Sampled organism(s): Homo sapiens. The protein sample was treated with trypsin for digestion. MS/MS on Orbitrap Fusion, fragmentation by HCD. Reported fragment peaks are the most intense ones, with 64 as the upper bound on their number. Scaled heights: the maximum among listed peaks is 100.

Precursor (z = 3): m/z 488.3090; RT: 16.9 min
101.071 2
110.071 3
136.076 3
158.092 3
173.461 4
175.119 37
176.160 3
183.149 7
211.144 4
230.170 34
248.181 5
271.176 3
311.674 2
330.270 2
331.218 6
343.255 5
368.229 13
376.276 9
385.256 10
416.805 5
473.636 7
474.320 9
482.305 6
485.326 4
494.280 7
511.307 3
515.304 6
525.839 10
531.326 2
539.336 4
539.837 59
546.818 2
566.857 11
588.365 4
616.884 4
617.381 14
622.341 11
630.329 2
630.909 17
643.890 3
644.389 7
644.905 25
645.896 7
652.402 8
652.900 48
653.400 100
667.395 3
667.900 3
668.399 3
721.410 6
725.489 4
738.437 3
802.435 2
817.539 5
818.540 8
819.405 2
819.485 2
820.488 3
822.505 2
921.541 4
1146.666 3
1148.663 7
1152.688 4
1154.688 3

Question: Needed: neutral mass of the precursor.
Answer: Neutral mass = 3 × (m/z − 1.00728) = 1461.905 Da.

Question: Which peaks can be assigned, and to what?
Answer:
y1 +R 175.12
y3 +PI 385.26
y6²⁺ +QVK[+229.1629] 485.33
y7²⁺ +Y 566.86
b1 +[+229.1629]-T 331.22
b2 +Y 494.28
b3 +Q 622.34
b4 +V 721.41
b5²⁺ +K[+229.1629] 539.84
b6²⁺ +P 588.37
b7²⁺ +I 644.91
y1-NH3 158.09
y2-NH3 271.18
y3-NH3 368.23
y4-NH3 725.49
b5-NH3²⁺ 531.33
parent-H2O³⁺ 482.31
immonium Q 101.07
immonium Y 136.08
whole tag 230.17

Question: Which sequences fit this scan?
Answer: {"[+229.1629]-TYQVK[+229.1629]PIR": 0.99}

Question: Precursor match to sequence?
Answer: Computed m/z 488.3097, giving -1.5 ppm error.

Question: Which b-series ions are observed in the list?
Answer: b1, b2, b3, b4, b5, b6 and b7.